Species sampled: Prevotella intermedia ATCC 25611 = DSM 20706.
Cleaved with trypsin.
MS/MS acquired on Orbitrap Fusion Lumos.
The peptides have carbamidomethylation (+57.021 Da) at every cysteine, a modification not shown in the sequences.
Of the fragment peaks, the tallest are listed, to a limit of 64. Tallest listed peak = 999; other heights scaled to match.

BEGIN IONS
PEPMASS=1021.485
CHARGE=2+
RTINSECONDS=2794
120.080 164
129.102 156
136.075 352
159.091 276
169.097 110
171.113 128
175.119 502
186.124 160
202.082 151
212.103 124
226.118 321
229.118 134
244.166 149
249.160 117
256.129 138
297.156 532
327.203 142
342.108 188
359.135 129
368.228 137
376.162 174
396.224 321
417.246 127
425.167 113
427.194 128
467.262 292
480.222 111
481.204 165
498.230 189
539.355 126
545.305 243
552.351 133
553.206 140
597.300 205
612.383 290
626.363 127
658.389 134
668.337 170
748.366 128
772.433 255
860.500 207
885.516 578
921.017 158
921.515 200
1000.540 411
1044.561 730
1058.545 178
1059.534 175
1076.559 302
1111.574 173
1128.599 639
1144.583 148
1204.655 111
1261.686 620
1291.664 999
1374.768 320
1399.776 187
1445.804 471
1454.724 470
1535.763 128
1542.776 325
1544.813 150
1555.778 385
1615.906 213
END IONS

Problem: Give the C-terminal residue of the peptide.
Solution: Arginine, symbol R.

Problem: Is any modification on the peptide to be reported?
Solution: No, none to report.

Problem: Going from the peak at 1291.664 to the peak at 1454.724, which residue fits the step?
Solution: Gap: 163.060 | Match: tyrosine (Y) | Residue mass: 163.063

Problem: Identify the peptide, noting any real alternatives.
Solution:
  WGDQTYYQDLNIQLER (99%)

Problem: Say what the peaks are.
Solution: y1 +R at 175.119, y3 +LE at 417.246, y4 +Q at 545.305, y5 +I at 658.389, y6 +N at 772.433, y7 +L at 885.516, y8 +D at 1000.540, y9 +Q at 1128.599, y10 +Y at 1291.664, y11 +Y at 1454.724, y12 +T at 1555.778, b3 +WGD at 359.135, y9-17 at 1111.574, imm Y at 136.075, imm W at 159.091

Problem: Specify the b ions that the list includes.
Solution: b3.

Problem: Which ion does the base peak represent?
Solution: The peak at m/z 1291.664 is y10: the last 10 residues (YQDLNIQLER), charge 1+.

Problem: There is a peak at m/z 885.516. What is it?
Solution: The peak at m/z 885.516 belongs to y7, i.e. the last 7 residues (LNIQLER), charge 1+.

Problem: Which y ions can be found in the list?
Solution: y1, y3, y4, y5, y6, y7, y8, y9, y10, y11 and y12.